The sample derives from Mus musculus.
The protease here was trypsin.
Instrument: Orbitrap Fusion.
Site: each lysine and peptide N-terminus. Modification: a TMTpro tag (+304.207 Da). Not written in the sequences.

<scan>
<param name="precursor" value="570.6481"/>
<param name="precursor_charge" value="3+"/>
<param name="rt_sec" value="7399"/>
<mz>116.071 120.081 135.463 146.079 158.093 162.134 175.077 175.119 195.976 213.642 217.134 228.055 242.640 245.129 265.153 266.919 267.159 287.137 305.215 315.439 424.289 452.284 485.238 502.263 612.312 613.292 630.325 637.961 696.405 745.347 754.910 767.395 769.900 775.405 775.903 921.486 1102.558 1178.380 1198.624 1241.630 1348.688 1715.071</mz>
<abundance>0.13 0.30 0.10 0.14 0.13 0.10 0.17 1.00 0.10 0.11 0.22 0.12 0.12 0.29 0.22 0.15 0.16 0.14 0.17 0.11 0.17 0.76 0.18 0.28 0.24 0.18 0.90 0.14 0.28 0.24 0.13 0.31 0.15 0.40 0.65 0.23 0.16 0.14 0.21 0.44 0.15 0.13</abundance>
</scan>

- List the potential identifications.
  FPFIRDQPTER, secure, 99%

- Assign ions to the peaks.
  120.081  immonium F
158.093  y1-17
175.119  y1
217.134  int. PF-28
245.129  int. PF
287.137  y2-17
305.215  cleaved tag
424.289  a1
452.284  b1
485.238  y4-17
502.263  y4
612.312  y5-18
613.292  y5-17
630.325  y5
696.405  b3
745.347  y6
1241.630  y10-17

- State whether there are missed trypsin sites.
  Count: 1. Location: after R5.

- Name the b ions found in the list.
  b1 and b3.

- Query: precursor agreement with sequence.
  The m/z should be 570.6480 in theory, so the error is +0.2 ppm.